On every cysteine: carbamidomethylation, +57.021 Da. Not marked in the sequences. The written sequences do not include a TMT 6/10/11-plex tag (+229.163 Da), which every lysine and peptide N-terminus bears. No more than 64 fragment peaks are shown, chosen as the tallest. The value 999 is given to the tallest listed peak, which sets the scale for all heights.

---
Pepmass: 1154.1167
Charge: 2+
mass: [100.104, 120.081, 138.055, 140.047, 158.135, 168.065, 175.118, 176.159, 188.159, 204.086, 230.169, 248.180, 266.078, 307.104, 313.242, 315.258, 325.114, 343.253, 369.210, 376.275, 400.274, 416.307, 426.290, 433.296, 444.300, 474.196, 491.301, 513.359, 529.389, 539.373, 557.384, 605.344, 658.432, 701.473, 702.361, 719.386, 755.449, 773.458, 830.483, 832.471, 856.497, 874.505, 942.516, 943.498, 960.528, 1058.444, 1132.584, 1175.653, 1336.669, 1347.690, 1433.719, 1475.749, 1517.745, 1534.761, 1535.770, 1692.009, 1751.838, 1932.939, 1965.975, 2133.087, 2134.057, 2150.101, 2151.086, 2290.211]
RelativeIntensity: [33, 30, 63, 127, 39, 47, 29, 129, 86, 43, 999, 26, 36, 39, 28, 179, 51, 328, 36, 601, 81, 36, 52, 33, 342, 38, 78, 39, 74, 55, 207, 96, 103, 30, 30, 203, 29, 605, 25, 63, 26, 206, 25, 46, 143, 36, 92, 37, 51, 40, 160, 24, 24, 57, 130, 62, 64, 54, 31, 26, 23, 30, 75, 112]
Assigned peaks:
  376.275 y1 +K
  491.301 y2 +D
  605.344 y3 +N
  719.386 y4 +N
  832.471 y5 +I
  960.528 y6 +Q
  1132.584 y8 +GD
  1336.669 y10 +GF
  1433.719 y11 +P
  1534.761 y12 +T
  343.253 b1 +L
  444.300 b2 +T
  557.384 b3 +I
  658.432 b4 +T
  773.458 b5 +D
  874.505 b6 +T
  1175.653 b9 +PGF
  1347.690 b11 +GD
  1475.749 b12 +Q
  702.361 y4-17
  942.516 y6-18
  943.498 y6-17
  1517.745 y12-17
  426.290 b2-18
  539.373 b3-18
  755.449 b5-18
  856.497 b6-18
  315.258 a1
  416.307 a2
  529.389 a3
  474.196 internal-PGFGD
  120.081 imm F
  230.169 cleaved tag
Best match: LTITDTPGFGDQINNDK
Confidence: 0.99
Lower-ranked matches: none found
PTMs: only the fixed ones | Formula: C95[13C]8H165N23[15N]2O34 | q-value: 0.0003 | Order taken from the database: G8-F9, G10-D11

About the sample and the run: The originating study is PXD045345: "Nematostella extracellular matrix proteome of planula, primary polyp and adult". The sample originates from Nematostella vectensis. The sample: material: decellularized mesoglea (extracellular matrix). Proteins were cut into peptides with trypsin. Which instrument? Q Exactive.